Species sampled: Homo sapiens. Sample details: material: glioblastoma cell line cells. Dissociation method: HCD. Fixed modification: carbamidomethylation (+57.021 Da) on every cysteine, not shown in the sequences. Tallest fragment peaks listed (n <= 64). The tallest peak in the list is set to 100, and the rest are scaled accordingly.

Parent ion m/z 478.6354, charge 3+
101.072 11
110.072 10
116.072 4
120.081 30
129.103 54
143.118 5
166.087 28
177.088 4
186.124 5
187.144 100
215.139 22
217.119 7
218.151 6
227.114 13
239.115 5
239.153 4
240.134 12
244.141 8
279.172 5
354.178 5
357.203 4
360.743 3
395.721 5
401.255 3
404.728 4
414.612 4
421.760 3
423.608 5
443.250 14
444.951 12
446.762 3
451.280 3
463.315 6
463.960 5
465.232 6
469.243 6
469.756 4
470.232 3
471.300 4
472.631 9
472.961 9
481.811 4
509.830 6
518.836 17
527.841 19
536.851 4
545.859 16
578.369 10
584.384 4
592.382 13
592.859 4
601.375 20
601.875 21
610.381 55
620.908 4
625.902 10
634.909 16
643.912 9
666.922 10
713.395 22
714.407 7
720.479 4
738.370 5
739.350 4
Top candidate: TLEKNKKKGKIF [0.99]
Mods: none | Share of listed intensity explained: 55% | Bonds covered: 8 of 11 | Protein: Septin-7 (SEPTIN7, Q16181) | Taxon: Homo sapiens | Residues whose order the peaks leave open: N5-K6, K8-K10
Peak labels: {"120.081": "immonium F", "166.087": "y1", "186.124": "internal-KG", "187.144": "a2", "215.139": "b2", "279.172": "y2", "360.743": "y6²⁺", "421.760": "b7²⁺", "444.951": "y11³⁺", "472.631": "precursor-H2O³⁺", "472.961": "precursor-NH3³⁺", "481.811": "y8²⁺", "545.859": "y9²⁺", "578.369": "b10²⁺", "592.382": "y5", "601.375": "y10-H2O²⁺", "601.875": "y10-H2O²⁺+i", "610.381": "y10²⁺", "625.902": "b11-H2O²⁺", "634.909": "b11²⁺", "666.922": "y11²⁺", "720.479": "y6"}